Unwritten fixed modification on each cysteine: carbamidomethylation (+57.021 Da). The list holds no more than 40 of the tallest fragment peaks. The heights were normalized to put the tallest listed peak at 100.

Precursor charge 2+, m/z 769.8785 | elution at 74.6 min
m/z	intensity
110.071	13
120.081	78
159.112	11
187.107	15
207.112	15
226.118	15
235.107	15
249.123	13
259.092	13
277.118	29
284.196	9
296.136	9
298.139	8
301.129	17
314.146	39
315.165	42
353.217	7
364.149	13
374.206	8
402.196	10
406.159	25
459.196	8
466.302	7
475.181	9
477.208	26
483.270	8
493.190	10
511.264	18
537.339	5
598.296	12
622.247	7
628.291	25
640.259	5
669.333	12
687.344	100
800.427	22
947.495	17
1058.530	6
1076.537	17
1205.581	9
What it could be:
- VSFEEFLPIYHSA, firm, 99%
Theoretical neutral mass: 1537.7453 Da
Error: -1.8 ppm
Matched intensity: 78%
Backbone bonds with an ion: 8 of 12
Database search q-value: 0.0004
From protein: Myosin-2 essential light chain-like (LOC116297489, A0A6P8I212)
Neutral mass: 1537.742 Da
Specificity: one end was not made by the enzyme
Fragment annotation: 110.071 is imm H, 120.081 is imm F, 159.112 is a2, 187.107 is b2, 207.112 is int SF-CO, 235.107 is int SF, 249.123 is int FE-CO, 259.092 is int EE, 277.118 is int FE, 296.136 is y3-H2O, 301.129 is int YH, 314.146 is y3, 364.149 is int SFE, 374.206 is int PIY, 406.159 is int FEE, 459.196 is y4-H2O, 477.208 is y4, 493.190 is int SFEE, 511.264 is int PIYH, 598.296 is int PIYHS, 669.333 is y6-H2O, 687.344 is y6, 800.427 is y7, 947.495 is y8, 1058.530 is y9-H2O, 1076.537 is y9, 1205.581 is y10

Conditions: The biological source of the sample is Actinia fragacea. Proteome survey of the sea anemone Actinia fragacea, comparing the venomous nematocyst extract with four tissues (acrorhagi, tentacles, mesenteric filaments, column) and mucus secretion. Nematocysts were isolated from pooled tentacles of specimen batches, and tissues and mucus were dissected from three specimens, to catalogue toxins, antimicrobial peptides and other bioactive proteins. Recorded for this sample: extract: SDT buffer protein extract, trypsin digest. Proteins were proteolysed with trypsin. Instrument used: Q Exactive HF.